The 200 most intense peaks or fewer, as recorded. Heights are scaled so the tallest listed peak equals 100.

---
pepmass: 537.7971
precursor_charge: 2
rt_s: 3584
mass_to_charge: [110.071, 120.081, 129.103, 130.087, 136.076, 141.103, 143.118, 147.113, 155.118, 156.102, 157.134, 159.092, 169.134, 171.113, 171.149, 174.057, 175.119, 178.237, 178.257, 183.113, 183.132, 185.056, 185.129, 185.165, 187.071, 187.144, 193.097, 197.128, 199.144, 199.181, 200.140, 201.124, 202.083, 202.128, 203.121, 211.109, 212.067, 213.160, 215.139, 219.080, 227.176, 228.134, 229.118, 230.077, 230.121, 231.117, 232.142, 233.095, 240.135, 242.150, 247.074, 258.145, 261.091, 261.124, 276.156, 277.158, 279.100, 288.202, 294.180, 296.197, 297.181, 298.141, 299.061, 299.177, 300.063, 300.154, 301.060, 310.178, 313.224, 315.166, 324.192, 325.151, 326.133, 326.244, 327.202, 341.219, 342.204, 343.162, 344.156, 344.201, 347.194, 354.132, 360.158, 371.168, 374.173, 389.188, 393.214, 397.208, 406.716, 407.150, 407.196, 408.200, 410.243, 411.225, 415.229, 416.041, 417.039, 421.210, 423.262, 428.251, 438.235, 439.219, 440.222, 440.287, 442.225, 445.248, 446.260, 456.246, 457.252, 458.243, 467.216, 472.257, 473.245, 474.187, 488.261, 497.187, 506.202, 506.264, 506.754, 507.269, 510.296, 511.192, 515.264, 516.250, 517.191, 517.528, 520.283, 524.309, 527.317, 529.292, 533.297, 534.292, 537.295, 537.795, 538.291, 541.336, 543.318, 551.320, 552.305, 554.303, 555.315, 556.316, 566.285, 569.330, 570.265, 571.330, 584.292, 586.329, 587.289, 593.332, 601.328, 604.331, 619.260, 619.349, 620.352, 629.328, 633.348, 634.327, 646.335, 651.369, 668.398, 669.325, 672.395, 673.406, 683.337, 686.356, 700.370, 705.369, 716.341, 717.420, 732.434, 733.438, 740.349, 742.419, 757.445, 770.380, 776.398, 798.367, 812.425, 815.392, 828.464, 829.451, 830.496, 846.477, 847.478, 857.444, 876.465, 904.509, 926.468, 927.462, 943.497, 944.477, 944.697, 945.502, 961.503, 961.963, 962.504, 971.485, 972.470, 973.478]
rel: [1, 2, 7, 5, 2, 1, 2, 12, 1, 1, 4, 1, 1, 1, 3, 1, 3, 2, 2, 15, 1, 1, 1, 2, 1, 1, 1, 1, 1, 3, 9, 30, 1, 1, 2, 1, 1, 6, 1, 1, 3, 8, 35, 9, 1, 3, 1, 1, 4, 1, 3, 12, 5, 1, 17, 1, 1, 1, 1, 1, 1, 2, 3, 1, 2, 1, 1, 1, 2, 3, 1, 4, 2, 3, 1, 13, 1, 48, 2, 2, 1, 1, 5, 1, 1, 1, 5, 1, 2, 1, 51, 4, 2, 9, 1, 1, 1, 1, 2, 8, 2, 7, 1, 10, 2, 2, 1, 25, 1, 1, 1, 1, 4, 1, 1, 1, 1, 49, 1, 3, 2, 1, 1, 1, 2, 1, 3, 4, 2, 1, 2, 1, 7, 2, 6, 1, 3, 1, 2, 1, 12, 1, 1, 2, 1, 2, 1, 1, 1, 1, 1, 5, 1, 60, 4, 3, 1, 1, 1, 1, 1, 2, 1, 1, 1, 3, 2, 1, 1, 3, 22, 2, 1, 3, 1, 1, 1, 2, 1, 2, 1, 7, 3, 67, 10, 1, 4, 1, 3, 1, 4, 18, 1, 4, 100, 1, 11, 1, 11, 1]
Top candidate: IDNLLVMEK (confidence 0.99)
PTMs: none
Chemical formula: C47H83N11O15S
Calculated monoisotopic mass: 1073.5791 Da
Error: +0.5 ppm
Intensity explained: 74%
Peak labels:
129.103 → y1-H2O
130.087 → y1-NH3
147.113 → y1
185.165 → int LV-CO
199.181 → int LL-CO
200.140 → int NL-CO
201.124 → a2
202.083 → int DN-CO
202.128 → a2 13C
203.121 → int VM-CO
211.109 → b2-H2O
213.160 → int LV
227.176 → int LL
228.134 → int NL
229.118 → b2
230.077 → int DN
230.121 → b2 13C
231.117 → int VM
233.095 → int ME-CO
258.145 → y2-H2O
261.091 → int ME
276.156 → y2
277.158 → y2 13C
310.178 → y5++
315.166 → a3
325.151 → b3-H2O
326.133 → b3-NH3
326.244 → int LLV
341.219 → int NLL
343.162 → b3
344.201 → int LVM
389.188 → y3-H2O
407.196 → y3
408.200 → y3 13C
415.229 → y7-NH3++
428.251 → a4
438.235 → b4-H2O
439.219 → b4-NH3
440.222 → b4-NH3 13C
440.287 → int NLLV
456.246 → b4
457.252 → b4 13C
506.264 → y4
507.269 → y4 13C
537.795 → prec++
541.336 → a5
551.320 → b5-H2O
552.305 → b5-NH3
569.330 → b5
619.349 → y5
620.352 → y5 13C
651.369 → b6-NH3
668.398 → b6
732.434 → y6
733.438 → y6 13C
828.464 → y7-H2O
829.451 → y7-NH3
846.477 → y7
847.478 → y7 13C
943.497 → y8-H2O
944.477 → y8-NH3
961.503 → y8
962.504 → y8 13C
Likely interfering peptide: MDLIASVAEK, 2+, precursor 538.79. Ions: b2 247.074, y3 347.194, b3 360.158, y4 446.260, b4 473.245, y5 533.297, y6 604.331, y8 830.496

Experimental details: Sample species: Moorella thermoacetica ATCC 39073. Protease: trypsin. Instrument = Orbitrap Fusion Lumos; fragmentation = HCD.